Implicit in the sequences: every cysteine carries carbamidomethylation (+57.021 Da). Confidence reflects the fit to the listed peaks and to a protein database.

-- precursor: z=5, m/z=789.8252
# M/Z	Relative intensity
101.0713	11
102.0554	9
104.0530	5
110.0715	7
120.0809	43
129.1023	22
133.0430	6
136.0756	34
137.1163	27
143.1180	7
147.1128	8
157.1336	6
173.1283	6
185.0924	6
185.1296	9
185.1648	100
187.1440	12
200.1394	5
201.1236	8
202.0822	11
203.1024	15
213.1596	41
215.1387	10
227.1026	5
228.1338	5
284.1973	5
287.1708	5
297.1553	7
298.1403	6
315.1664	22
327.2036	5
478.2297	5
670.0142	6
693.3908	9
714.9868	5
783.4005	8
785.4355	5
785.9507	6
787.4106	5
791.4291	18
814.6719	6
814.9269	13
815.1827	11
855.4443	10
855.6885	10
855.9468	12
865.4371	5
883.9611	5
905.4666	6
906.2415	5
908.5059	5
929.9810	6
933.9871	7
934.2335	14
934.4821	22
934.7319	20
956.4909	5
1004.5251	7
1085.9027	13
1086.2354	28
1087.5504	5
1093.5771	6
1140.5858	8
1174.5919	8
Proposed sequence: LVNSLYPDGSKPVKVPENPPSMVFKQMEQVAQFLK - 0.60; alternatively something else - 0.40
Precursor neutral mass: 3944.090 Da
Explained peaks:
Q immonium 101.0713
E immonium 102.0554
M immonium 104.0530
F immonium 120.0809
y1-H2O 129.1023
Y immonium 136.0756
y1 147.1128
a2 185.1648
b2 213.1596
int NSL-H2O 297.1553
int NSL 315.1664
b3 327.2036
int NSLY 478.2297
y17+++ 670.0142
y20+++ 783.4005
y14-NH3++ 855.4443
y14-NH3++ 13C 855.9468
y17++ 1004.5251
y29+++ 1085.9027
y29+++ 13C 1086.2354
y9 1093.5771

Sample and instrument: The sample was prepared from Homo sapiens. Sample details: material: prostate tissue (FFPE radical prostatectomy); extract: whole cell protein extract, SAX fractionated; method: Super-SILAC spike-in reference, Q Exactive. Protein digestion was performed with trypsin. Fragmentation type: HCD.